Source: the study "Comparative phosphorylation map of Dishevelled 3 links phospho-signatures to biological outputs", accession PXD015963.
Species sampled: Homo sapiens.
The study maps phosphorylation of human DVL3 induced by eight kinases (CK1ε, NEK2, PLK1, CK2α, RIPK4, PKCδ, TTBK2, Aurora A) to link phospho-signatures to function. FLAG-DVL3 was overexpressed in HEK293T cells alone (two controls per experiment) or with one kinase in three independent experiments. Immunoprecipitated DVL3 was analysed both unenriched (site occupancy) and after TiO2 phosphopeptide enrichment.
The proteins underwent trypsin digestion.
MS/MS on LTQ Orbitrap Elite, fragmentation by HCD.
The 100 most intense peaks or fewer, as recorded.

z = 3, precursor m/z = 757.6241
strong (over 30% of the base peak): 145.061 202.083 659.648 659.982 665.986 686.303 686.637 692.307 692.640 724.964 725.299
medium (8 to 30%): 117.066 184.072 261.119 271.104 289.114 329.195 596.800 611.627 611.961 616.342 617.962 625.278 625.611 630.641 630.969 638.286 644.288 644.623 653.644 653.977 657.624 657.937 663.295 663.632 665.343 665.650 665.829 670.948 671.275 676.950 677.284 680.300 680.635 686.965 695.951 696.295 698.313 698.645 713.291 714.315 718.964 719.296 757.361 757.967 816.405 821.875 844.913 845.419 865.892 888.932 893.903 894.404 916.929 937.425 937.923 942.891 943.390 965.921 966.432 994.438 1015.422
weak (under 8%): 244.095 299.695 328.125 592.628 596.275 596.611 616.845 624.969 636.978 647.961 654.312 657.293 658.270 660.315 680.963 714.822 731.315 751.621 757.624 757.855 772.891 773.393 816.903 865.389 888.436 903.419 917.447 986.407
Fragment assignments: 725.299 precursor-H3PO4^3+ 13C, 724.964 precursor-H3PO4^3+, 145.061 b2, 202.083 b3, 117.066 a2, 942.891 y16-H3PO4^2+, 289.114 b4, 665.343 y11-H3PO4^2+, 329.195 y3, 943.390 y16-H3PO4^2+ 13C, 271.104 b4-H2O, 261.119 a4, 596.800 y10-H3PO4^2+, 184.072 b3-H2O, 714.315 y11^2+, 328.125 b5-H2O, 299.695 y5^2+, 757.624 precursor^3+, 751.621 precursor-H2O^3+, 986.407 y17-H3PO4^2+, 714.822 y11^2+ 13C
Suggested sequence: SGGSGSES(ph)DHTTRS(ph)S(ph)LRGPR - very weak, 25%; or SGGSGS(ph)ESDHTTRS(ph)S(ph)LRGPR - very weak, 10%; or SGGSGSES(ph)DHT(ph)TRSS(ph)LRGPR - very weak, 10%; or SGGSGSES(ph)DHTT(ph)RSS(ph)LRGPR - very weak, 10%
The peaks do not settle the modification site.